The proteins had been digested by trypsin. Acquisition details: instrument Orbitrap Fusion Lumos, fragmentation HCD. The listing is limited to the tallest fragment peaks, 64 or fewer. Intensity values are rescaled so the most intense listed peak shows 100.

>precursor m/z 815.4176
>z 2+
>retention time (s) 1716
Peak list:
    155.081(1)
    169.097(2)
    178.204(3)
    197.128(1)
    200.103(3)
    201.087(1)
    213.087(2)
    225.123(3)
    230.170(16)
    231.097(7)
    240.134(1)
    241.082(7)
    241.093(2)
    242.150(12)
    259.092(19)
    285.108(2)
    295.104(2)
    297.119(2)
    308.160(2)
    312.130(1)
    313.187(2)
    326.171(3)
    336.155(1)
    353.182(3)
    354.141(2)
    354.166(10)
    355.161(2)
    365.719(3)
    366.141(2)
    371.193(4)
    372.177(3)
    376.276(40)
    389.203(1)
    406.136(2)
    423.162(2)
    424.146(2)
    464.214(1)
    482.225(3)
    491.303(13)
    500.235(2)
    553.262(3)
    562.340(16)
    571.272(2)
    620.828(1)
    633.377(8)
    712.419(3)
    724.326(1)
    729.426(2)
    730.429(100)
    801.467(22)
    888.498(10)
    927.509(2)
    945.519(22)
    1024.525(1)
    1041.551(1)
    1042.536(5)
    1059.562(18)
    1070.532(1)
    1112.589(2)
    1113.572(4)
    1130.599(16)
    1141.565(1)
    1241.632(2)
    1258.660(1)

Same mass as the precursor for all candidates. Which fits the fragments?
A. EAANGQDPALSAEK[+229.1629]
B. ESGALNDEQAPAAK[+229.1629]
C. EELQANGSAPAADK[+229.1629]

Candidate C: EELQANGSAPAADK[+229.1629]. Matched b and y ions by option: 2 for A, 1 for B and 15 for C.

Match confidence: 99%
Identified fragments: {"internal AP": 169.097, "internal QA": 200.103, "intact tag": 230.170, "a2": 231.097, "internal APA": 240.134, "b2-H2O": 241.082, "internal LQ": 242.150, "b2": 259.092, "internal LQA": 313.187, "internal ELQ-H2O": 353.182, "b3-H2O": 354.166, "internal PAAD": 355.161, "internal ELQ": 371.193, "b3": 372.177, "y1": 376.276, "b4-H2O": 482.225, "y2": 491.303, "b4": 500.235, "b5-H2O": 553.262, "y3": 562.340, "b5": 571.272, "y11-H2O(2+)": 620.828, "y4": 633.377, "y5-H2O": 712.419, "b7-H2O": 724.326, "y5": 730.429, "y6": 801.467, "y7": 888.498, "y8-H2O": 927.509, "y8": 945.519, "y9-H2O": 1041.551, "y9-NH3": 1042.536, "y9": 1059.562, "y10-H2O": 1112.589, "y10-NH3": 1113.572, "y10": 1130.599, "y11-NH3": 1241.632, "y11": 1258.660}